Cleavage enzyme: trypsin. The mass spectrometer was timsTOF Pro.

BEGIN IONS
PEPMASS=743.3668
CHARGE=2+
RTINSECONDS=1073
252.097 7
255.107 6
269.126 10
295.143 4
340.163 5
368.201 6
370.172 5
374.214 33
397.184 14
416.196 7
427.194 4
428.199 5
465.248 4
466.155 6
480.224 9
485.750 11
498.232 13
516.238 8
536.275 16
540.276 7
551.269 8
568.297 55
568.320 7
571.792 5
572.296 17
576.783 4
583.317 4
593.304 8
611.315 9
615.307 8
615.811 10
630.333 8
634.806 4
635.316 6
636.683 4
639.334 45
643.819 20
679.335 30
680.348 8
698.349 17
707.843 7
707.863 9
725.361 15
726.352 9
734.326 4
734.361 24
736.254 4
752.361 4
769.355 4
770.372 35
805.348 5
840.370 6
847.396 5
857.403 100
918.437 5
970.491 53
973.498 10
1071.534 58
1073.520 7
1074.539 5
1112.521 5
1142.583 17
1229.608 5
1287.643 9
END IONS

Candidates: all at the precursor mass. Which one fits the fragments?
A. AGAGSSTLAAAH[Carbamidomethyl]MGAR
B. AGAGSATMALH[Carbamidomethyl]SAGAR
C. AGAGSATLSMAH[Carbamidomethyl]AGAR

Answer C: AGAGSATLSMAH[Carbamidomethyl]AGAR.

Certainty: probable
Labelled peaks:
y4: 374.214
b6-H2O: 397.184
y9²⁺: 485.750
b7-H2O: 498.232
b7: 516.238
y10²⁺: 536.275
y5-NH3: 551.269
y5: 568.297
y11²⁺: 571.792
b8-H2O: 611.315
y12²⁺: 615.307
y12²⁺ 13C: 615.811
y13-H2O²⁺: 634.806
y13-NH3²⁺: 635.316
y6: 639.334
y13²⁺: 643.819
y14²⁺: 679.335
b9-H2O: 698.349
y15²⁺: 707.843
prec-H2O²⁺: 734.361
y7: 770.372
y8-NH3: 840.370
b10: 847.396
y8: 857.403
b11: 918.437
y9: 970.491
y10: 1071.534
b12: 1112.521
y11: 1142.583
y12: 1229.608